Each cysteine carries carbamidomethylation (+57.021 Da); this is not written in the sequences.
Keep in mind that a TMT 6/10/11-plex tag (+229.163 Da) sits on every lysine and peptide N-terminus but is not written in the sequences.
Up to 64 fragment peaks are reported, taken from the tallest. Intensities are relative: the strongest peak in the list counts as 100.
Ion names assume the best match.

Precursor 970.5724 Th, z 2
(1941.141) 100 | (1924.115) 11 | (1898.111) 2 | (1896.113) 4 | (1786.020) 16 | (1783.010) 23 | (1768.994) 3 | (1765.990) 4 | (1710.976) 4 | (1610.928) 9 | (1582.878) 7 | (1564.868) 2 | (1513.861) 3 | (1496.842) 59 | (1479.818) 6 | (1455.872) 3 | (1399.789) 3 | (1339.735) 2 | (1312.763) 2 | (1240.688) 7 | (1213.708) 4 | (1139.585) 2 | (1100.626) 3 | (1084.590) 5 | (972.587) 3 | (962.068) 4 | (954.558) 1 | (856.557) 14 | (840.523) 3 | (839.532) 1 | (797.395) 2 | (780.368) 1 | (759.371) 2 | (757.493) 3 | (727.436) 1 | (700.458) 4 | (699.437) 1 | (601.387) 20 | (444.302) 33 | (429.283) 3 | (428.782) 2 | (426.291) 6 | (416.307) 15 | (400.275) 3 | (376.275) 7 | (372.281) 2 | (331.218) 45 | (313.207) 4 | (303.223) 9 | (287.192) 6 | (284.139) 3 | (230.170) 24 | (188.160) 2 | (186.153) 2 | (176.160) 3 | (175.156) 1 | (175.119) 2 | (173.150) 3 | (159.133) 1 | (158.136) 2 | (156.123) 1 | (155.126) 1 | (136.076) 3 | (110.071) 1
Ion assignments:
230.170: whole tag
284.139: internal-PW
303.223: a1
331.218: b1
376.275: y1
416.307: a2
426.291: b2-H2O
444.302: b2
601.387: y3
699.437: a4
700.458: y4
727.436: b4
797.395: internal-PWLEDR
839.532: y5-NH3
840.523: b5
856.557: y5
954.558: y6-NH3
1084.590: b7
1100.626: y7
1213.708: y8
1240.688: b8
1399.789: y9
1479.818: y10-NH3
1496.842: y10
1564.868: b11
Assignment: TIPWLEDRVPQK [99%]
Mods: only the fixed ones
Calculated monoisotopic mass: 1939.1297 Da
Share of listed intensity explained: 53%
Cleavages seen: 9 of 11
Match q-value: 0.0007
Precursor neutral mass: 1939.130 Da

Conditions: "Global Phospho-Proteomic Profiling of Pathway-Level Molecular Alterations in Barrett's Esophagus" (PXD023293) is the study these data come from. Sample: Homo sapiens. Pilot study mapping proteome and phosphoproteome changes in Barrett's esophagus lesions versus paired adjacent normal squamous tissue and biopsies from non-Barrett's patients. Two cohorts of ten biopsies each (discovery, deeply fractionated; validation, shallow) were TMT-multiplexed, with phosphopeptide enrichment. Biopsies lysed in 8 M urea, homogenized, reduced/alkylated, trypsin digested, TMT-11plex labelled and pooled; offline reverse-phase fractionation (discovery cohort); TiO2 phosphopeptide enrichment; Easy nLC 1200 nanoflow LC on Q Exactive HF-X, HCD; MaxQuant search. The sample: material: esophageal biopsy; multiplexed: Barrett's esophagus, paired adjacent normal and non-Barrett's control biopsies. Proteins were subjected to digestion with trypsin. What were the spectra measured on? Q Exactive HF-X. Fragment peaks have been charge-reduced to 1+ wherever their charge could be determined.